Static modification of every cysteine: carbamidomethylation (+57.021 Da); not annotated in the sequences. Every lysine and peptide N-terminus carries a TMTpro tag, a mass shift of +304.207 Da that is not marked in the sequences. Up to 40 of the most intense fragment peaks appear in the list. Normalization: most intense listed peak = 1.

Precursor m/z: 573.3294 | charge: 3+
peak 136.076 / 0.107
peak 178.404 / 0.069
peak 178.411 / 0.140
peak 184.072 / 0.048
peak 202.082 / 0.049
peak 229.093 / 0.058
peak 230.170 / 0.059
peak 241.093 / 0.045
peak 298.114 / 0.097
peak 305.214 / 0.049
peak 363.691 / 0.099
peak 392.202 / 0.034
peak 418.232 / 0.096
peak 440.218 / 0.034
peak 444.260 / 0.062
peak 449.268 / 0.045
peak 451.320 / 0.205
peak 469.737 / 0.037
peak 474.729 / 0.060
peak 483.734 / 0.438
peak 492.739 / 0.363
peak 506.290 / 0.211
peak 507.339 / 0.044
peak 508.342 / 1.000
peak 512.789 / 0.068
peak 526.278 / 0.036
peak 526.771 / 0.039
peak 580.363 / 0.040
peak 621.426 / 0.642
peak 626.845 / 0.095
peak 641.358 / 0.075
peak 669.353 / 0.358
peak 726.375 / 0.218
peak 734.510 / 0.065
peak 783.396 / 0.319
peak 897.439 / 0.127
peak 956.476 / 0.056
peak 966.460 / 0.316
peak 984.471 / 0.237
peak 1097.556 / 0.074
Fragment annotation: [(508.342, "y2"), (621.426, "y3"), (669.353, "b4"), (783.396, "b6"), (966.460, "b8-18"), (984.471, "b8"), (726.375, "b5"), (506.290, "b3"), (451.320, "y1"), (897.439, "b7"), (136.076, "imm Y"), (626.845, "y10-17(2+)"), (641.358, "a4"), (1097.556, "b9"), (734.510, "y4"), (229.093, "GGN internal"), (956.476, "a8"), (202.082, "NS internal"), (305.214, "intact tag"), (184.072, "NS-18 internal"), (449.268, "b2")]
Interpretation: GSGYGGNSLLGK
Match probability: 0.99
PTMs: only the fixed ones; Error: +0.5 ppm; Share of listed intensity explained: 70%; Precursor neutral mass: 1716.966 Da

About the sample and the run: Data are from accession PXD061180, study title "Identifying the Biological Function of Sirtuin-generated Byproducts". The sample analysed here came from Homo sapiens. Sample conditions: strain: HCT116; material: cell lysate; extract: soluble fraction after 48-58 °C heat gradient; multiplexed treatments: water control, O-acetyl-ADP-ribose, ADP-ribose, nicotinamide, NAD, AMP (1 mM each). The protease used was trypsin. Spectra from Orbitrap Fusion Lumos, fragmentation method HCD.